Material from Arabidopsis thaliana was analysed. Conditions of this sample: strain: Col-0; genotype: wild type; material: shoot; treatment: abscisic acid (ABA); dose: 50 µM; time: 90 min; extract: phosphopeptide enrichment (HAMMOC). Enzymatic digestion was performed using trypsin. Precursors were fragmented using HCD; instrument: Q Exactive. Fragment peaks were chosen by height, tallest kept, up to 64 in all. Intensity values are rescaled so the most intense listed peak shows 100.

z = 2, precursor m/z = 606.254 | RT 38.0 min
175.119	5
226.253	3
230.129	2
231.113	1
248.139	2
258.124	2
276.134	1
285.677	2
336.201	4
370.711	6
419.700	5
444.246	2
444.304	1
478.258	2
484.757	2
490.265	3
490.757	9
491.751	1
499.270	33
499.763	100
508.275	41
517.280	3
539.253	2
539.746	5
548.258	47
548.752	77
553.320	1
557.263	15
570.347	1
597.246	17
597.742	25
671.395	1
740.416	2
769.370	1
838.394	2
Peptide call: QFS[+79.9663]TGS[+79.9663]LRR [65%] / QFS[+79.9663]TGS[+79.9663]IRR [35%]
Precursor neutral mass: 1210.493 Da
Fragment ions, assuming the first:
175.119,y1
248.139,a2
258.124,b2-H2O
276.134,b2
285.677,y5-H3PO4++
336.201,y6-H3PO4++
419.700,y7-H3PO4++
444.304,y3
557.263,prec-H3PO4++
570.347,y5-H3PO4
597.246,prec-H2O++
597.742,prec-NH3++
671.395,y6-H3PO4
769.370,y6
838.394,y7-H3PO4